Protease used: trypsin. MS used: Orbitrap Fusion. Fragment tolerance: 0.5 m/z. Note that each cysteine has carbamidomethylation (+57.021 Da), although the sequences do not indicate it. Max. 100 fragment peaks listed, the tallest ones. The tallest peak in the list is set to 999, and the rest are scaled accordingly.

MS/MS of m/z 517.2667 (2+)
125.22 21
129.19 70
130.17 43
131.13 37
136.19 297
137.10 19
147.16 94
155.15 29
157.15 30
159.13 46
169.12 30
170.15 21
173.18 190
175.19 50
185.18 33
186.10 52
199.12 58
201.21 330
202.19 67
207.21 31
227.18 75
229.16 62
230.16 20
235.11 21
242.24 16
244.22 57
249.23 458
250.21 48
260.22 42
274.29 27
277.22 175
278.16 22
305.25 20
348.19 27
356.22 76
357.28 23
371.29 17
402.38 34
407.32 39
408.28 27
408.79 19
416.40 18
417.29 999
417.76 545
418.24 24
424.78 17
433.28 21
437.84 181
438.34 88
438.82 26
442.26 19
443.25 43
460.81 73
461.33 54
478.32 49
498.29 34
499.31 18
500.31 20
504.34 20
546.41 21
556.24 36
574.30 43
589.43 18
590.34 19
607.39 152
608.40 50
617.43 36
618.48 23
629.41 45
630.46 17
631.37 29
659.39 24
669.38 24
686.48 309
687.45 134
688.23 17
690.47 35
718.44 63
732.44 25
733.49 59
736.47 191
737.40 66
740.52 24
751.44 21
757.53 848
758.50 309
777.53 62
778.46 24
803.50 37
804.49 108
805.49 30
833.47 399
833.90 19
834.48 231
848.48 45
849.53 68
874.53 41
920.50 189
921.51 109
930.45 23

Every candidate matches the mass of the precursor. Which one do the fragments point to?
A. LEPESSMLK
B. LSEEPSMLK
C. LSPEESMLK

LSPEESMLK, option C.

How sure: 0.99
Annotated peaks: 129.19 [y1-H2O] | 147.16 [y1] | 173.18 [a2] | 201.21 [b2] | 260.22 [y2] | 417.29 [y7++] | 478.32 [y4] | 556.24 [b5] | 607.39 [y5] | 608.40 [y5 iso1] | 718.44 [y6-H2O] | 736.47 [y6] | 737.40 [y6 iso1] | 833.47 [y7] | 920.50 [y8] | 921.51 [y8 iso1]